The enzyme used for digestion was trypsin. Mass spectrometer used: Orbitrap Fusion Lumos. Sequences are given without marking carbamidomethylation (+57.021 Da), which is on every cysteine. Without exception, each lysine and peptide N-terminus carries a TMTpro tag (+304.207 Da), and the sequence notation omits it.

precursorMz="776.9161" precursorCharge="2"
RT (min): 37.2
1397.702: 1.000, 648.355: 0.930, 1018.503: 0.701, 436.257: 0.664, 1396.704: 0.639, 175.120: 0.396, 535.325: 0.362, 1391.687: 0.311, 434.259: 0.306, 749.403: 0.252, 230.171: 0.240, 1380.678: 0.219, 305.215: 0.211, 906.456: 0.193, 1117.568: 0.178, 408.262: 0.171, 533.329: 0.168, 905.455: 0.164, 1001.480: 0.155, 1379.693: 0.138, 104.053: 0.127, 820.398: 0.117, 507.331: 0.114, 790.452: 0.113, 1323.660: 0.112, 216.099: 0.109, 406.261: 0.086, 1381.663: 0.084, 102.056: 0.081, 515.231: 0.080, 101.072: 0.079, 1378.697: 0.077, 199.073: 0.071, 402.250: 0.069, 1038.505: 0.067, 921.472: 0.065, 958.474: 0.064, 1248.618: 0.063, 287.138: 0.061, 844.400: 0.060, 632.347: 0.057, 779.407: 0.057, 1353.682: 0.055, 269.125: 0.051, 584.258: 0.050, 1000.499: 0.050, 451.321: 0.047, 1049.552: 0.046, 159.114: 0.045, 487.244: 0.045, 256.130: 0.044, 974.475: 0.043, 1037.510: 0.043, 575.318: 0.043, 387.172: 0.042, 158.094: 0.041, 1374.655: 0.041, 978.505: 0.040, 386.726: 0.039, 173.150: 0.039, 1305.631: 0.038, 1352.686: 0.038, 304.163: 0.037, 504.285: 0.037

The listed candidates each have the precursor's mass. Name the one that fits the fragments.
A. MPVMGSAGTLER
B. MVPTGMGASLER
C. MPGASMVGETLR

Answer: B
Count the b and y ions that match: 7 for A, 15 for B and 6 for C.

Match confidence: 0.99
Matched peaks:
  102.056 imm. E
  104.053 imm. M
  158.094 y1-NH3
  175.120 y1
  216.099 internal-GAS
  256.130 internal-PTG
  287.138 y2-NH3
  304.163 y2
  305.215 tag ion
  387.172 internal-PTGM
  408.262 a1
  436.257 b1
  487.244 y4-NH3
  504.285 y4
  507.331 a2
  515.231 internal-PTGMGA
  535.325 b2
  575.318 y5
  632.347 y6
  790.452 b5
  820.398 y8
  921.472 b6
  978.505 b7
  1000.499 y10-H2O
  1001.480 y10-NH3
  1018.503 y10
  1049.552 b8
  1117.568 y11
  1378.697 b11